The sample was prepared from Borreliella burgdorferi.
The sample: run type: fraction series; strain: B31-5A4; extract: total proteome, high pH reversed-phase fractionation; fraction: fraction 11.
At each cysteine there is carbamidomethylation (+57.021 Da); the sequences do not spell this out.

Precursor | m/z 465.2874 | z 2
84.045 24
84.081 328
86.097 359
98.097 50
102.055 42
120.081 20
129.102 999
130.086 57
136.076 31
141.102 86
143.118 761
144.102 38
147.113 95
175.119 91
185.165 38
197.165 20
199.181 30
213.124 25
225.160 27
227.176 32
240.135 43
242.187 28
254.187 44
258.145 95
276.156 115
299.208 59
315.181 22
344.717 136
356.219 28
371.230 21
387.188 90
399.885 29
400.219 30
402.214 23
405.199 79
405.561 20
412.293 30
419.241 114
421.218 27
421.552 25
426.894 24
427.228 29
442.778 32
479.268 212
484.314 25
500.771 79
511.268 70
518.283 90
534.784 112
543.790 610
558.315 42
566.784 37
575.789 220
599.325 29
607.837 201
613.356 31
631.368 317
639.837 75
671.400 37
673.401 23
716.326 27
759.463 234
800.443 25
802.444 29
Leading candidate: [Acetyl]-KKIIEEK (confident, 99%)
PTMs: acetylation on the N-terminus
Precursor mass error: +1.0 ppm
Bond coverage: 6 of 6
Stretches of unproven order: none
Assigned peaks:
84.045 24 imm. E-H2O
84.081 328 imm. K-NH3
86.097 359 imm. L/I
98.097 50 ?
102.055 42 imm. E
120.081 20 ?
129.102 999 y1-H2O
130.086 57 y1-NH3
136.076 31 ?
141.102 86 ?
143.118 761 a1
144.102 38 ?
147.113 95 y1
175.119 91 ?
185.165 38 ?
197.165 20 ?
199.181 30 ?
213.124 25 ?
225.160 27 ?
227.176 32 ?
240.135 43 ?
242.187 28 ?
254.187 44 b4-H2O 2+
258.145 95 y2-H2O
276.156 115 y2
299.208 59 b2
315.181 22 ?
344.717 136 ?
356.219 28 internal IIE
371.230 21 y6-H2O 2+
387.188 90 y3-H2O
399.885 29 ?
400.219 30 ?
402.214 23 ?
405.199 79 y3
405.561 20 ?
412.293 30 b3
419.241 114 ?
421.218 27 ?
421.552 25 ?
426.894 24 ?
427.228 29 ?
442.778 32 ?
479.268 212 ?
484.314 25 internal KIIE
500.771 79 ?
511.268 70 ?
518.283 90 y4
534.784 112 ?
543.790 610 ?
558.315 42 ?
566.784 37 ?
575.789 220 ?
599.325 29 ?
607.837 201 ?
613.356 31 y5-H2O
631.368 317 y5
639.837 75 ?
671.400 37 ?
673.401 23 ?
716.326 27 ?
759.463 234 y6
800.443 25 ?
802.444 29 ?